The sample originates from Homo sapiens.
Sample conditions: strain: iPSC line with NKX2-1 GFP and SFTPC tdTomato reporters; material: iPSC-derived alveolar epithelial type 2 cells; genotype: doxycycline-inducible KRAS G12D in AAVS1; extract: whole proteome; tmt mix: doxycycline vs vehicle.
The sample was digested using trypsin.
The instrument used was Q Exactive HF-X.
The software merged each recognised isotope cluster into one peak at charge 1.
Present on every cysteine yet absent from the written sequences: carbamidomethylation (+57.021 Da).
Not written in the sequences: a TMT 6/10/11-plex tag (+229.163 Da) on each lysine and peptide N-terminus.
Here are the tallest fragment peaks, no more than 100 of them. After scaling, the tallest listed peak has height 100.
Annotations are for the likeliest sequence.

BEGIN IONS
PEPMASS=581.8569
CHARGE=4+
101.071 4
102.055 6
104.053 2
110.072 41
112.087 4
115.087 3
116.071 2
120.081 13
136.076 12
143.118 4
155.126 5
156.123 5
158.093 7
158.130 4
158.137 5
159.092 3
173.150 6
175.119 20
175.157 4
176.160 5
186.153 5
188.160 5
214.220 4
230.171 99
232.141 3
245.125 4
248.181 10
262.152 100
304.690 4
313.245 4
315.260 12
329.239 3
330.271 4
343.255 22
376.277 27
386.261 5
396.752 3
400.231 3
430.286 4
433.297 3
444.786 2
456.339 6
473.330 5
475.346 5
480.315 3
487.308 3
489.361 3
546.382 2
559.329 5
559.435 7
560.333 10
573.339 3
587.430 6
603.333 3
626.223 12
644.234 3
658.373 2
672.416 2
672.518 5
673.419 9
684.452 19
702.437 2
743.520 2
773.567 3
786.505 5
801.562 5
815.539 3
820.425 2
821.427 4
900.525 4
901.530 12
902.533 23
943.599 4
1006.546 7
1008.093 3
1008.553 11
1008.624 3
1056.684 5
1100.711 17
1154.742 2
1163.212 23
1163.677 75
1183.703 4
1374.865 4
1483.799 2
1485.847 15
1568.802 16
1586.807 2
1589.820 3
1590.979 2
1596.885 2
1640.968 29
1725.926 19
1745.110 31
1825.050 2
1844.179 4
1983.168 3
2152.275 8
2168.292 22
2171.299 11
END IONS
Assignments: y_1 (175.119) | y_2 (232.141) | y_5^2 (444.786) | y_7 (1374.865) | y_9 (1640.968) | b_1 (343.255) | b_2 (456.339) | b_4 (684.452) | y_1-NH3 (158.093) | a_1 (315.260) | imm(E) (102.055) | imm(H) (110.072) | imm(R-NH3) (112.087) | imm(W) (159.092) | cleaved tag (230.171)
Sequences that fit:
  ILLDHEKEWKLGR (99%)
Calculated monoisotopic mass: 2323.3985 Da
Precursor mass error: +0.0 ppm
Bond coverage: 7 of 12
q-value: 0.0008
Source protein: Arginine--tRNA ligase, cytoplasmic (RARS1, P54136)
Residues: 564-576
Organism: Homo sapiens
Observed mass: 2323.398 Da
Order not fixed by the main ion series: L3-D4, H5-E6, K7-E8, W9-L11